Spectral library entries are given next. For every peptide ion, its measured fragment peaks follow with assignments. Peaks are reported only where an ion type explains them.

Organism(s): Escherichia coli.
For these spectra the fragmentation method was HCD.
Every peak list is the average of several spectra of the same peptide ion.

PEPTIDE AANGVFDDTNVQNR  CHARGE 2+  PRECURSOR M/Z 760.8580
1264.592 [10] = y11
1207.568 [8] = y10
1108.501 [100] = y9
1091.480 [6] = y9-NH3
961.433 [35] = y8
846.408 [24] = y7
752.342 [6] = prec-NH3^2+
751.849 [5] = prec-H2O^2+
731.381 [19] = y6
630.332 [8] = y5
516.287 [5] = y4
417.220 [13] = y3
413.215 [8] = b5
396.188 [13] = b5-NH3
395.204 [3] = b5-H2O
385.219 [19] = a5
314.146 [26] = b4
297.121 [2] = b4-NH3
289.162 [7] = y2
271.140 [15] = int(NGV)
257.125 [6] = b3
175.119 [9] = y1
172.072 [9] = int(NG)
143.082 [8] = b2
120.081 [5] = imm(F)
115.087 [5] = a2
Match probability: 99%

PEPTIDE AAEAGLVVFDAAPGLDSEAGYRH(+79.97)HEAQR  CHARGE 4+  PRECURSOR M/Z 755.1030
1203.532 [5] = y21^2+
1154.001 [20] = y20^2+
1080.468 [15] = y19^2+
1022.955 [20] = y18^2+
987.437 [10] = y17^2+
951.916 [100] = y16^2+
943.410 [8] = y16-NH3^2+
942.907 [5] = y16-H2O^2+
874.880 [5] = y14^2+
818.337 [9] = y13^2+
760.824 [24] = y12^2+
711.405 [5] = b8
652.787 [4] = y10^2+
634.947 [30] = y16^3+
612.335 [12] = b7
513.267 [13] = b6
485.273 [5] = a6
433.210 [3] = int(VFDA)
405.177 [5] = int(FDAA)
400.183 [7] = b5
383.193 [6] = int(PGLD)
374.215 [4] = y3
362.171 [8] = int(VFD)
341.219 [6] = int(AGLV)
334.140 [14] = int(FDA)
272.124 [14] = b3
270.181 [7] = int(GLV)
263.103 [9] = int(FD)
242.150 [7] = int(AGL)
Match probability: 99%